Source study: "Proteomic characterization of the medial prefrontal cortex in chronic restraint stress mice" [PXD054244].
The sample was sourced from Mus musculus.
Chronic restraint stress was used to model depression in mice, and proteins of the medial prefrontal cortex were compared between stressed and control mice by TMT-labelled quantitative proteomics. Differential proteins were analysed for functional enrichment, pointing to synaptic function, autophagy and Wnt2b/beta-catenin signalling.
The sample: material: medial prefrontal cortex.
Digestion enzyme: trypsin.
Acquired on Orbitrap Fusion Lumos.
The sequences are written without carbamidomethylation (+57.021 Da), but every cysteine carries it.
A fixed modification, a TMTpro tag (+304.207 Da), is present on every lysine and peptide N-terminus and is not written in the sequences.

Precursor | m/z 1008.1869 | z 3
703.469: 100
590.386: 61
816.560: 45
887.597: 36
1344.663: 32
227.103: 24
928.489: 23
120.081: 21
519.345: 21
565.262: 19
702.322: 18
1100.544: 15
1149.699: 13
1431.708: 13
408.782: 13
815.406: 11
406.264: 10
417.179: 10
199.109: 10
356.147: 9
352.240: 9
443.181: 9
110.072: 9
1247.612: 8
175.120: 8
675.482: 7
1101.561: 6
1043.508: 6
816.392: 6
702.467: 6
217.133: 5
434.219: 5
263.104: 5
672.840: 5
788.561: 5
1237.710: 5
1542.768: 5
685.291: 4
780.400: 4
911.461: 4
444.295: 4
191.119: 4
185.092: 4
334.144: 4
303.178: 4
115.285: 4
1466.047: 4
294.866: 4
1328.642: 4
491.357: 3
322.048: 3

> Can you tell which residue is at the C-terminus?
That is arginine (R).

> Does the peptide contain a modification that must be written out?
No modifications to list.

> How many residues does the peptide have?
Residue count: 24.

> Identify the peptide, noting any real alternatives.
TLALLAFDSPEESPFGDLLHMMQR [0.99]

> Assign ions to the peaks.
b4	703.469
b3	590.386
b5	816.560
b6	887.597
y11	1344.663
internal-PE	227.103
y7	928.489
F immonium	120.081
b2	519.345
y4	565.262
y5	702.322
y9	1100.544
b8	1149.699
y12	1431.708
y6	815.406
b1	406.264
internal-PFGD	417.179
internal-PE-CO	199.109
internal-PEE	356.147
internal-SPEE	443.181
H immonium	110.072
y10	1247.612
y1	175.120
y8	1043.508
y3	434.219
internal-FD	263.104
y11++	672.840
a5	788.561
y5-NH3	685.291
y7-NH3	911.461
internal-SP	185.092
internal-AFD	334.144
y2	303.178
a2	491.357